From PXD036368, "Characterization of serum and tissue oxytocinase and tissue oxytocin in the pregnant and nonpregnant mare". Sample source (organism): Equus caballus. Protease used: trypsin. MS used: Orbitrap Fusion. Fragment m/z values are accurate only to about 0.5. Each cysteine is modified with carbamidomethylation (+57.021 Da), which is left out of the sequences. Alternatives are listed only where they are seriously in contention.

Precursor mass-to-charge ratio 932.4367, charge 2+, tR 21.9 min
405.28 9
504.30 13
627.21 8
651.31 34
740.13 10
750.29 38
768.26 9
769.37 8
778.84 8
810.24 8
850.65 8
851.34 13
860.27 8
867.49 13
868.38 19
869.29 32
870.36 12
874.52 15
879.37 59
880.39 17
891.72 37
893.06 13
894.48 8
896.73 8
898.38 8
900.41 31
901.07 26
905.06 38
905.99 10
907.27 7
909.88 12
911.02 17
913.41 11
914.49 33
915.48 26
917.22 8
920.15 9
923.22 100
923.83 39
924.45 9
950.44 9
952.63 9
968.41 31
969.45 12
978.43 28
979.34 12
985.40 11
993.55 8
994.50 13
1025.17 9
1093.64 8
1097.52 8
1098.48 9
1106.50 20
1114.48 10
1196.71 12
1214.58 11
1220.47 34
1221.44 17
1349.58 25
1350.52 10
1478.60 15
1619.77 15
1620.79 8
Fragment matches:
y3 +EEK	405.28
y4 +V	504.30
y5 +M[+15.9949]	651.31
y6 +V	750.29
y7 +E	879.37
y8 +V	978.43
y9 +Q	1106.50
y10 +N	1220.47
y11 +E	1349.58
y12 +E	1478.60
b9	985.40
b10 +E	1114.48
b6-NH3	627.21
b8-NH3	869.29
b9-NH3	968.41
b10-NH3	1097.52
b8-H2O or y15(2+)	868.38
p-H2O(2+)	923.22
b8-NH3 13C	870.36
y7 13C	880.39
b9-NH3 13C	969.45
y8 13C	979.34
y10 13C	1221.44
y11 13C	1350.52
Top candidate: QGSIEENQVEVM[+15.9949]VEEK
How sure: 99%
Elemental formula: C76H126N20O32S
Precursor mass error: +1.1 ppm
Matched intensity: 51%
Bond coverage: 10 of 15
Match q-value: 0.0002
Precursor neutral mass: 1862.859 Da
Residues the ladder does not order: Q1-I4, E14-K16